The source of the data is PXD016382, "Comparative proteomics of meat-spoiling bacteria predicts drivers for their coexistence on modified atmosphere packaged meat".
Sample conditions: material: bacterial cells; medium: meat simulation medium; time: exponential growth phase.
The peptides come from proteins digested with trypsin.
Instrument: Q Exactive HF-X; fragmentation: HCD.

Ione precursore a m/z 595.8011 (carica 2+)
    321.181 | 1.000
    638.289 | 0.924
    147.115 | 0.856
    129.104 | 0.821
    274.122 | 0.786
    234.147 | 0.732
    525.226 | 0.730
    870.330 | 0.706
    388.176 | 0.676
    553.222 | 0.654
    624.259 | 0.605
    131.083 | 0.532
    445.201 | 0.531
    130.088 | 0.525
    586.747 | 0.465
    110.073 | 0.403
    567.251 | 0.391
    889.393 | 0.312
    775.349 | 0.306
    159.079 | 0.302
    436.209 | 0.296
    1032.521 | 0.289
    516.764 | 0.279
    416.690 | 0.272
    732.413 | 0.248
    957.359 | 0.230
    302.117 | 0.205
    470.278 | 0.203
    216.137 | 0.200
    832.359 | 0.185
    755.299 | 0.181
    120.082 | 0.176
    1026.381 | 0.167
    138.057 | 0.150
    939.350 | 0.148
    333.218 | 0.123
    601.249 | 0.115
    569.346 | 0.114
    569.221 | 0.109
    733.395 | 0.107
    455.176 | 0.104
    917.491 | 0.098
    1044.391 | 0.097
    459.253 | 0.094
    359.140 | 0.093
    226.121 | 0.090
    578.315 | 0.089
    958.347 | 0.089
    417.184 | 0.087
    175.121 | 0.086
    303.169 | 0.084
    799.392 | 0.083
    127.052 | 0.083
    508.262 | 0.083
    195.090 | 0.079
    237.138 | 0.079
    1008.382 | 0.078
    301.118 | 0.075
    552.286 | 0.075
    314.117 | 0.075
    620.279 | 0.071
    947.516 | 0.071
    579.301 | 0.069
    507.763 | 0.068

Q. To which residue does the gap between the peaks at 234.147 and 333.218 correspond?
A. It works out to 99.071, which fits valine (V) (residue mass 99.068).

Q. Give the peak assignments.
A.
y1: 147.115
y2: 234.147
y3: 333.218
y4: 470.278
y5: 569.346
y6: 732.413
y8: 917.491
y8++: 459.253
y9: 1032.521
y9++: 516.764
y10++: 552.286
b2: 159.079
y1-H2O: 129.104
y1-NH3: 130.088
y2-H2O: 216.137
y9-H2O++: 507.763
a2: 131.083
internal N[Deamidated]GQ: 301.118
immonium H: 110.073
y9-H2O++ isotope: 508.262

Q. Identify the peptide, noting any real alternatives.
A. {"SAN[Deamidated]GQYVHVSK": "99%"}

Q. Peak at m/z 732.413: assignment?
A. m/z 732.413 is y6: the last 6 residues (YVHVSK), charge 1+.